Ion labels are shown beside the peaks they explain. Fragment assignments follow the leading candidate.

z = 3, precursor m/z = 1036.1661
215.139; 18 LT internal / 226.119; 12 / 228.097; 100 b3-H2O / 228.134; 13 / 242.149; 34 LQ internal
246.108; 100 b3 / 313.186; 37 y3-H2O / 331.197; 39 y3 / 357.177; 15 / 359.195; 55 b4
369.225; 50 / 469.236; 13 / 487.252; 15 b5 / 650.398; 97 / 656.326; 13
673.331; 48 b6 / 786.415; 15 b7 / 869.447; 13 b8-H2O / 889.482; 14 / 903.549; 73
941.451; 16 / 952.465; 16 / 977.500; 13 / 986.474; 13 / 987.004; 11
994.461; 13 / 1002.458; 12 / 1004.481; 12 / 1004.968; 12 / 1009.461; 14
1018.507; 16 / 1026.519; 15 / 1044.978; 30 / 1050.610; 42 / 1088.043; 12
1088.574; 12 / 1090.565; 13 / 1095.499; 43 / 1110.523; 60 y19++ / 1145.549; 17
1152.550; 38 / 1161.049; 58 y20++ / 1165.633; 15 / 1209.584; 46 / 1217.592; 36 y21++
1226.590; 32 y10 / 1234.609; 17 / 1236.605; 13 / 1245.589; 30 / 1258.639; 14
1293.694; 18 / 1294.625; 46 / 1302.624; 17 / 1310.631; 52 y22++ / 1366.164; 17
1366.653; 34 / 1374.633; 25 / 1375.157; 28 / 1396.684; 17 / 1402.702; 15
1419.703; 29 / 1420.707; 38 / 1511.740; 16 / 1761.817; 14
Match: SSALQWLTPEQTSGKEHPYLFSQC[+57.0215]QAI
Reliability: 90%
Modified residues: carbamidomethylation on C24
Theoretical neutral mass: 3105.4866 Da
Mass error: -3.3 ppm
Bonds covered: 8 of 26
Measured neutral mass: 3105.476 Da
Stretches of unproven order: S1-A3, P9-H17, P18-C24, Q25-I27

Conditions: Taxon: Homo sapiens. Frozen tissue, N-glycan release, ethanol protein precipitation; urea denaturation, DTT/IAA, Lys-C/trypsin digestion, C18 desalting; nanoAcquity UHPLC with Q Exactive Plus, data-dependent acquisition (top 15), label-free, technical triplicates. Sample conditions: material: lung tissue; clinical group: lung adenocarcinoma tumor; method: nanoLC-MS/MS, Q Exactive Plus, data-dependent, label-free. Fragmentation used: HCD.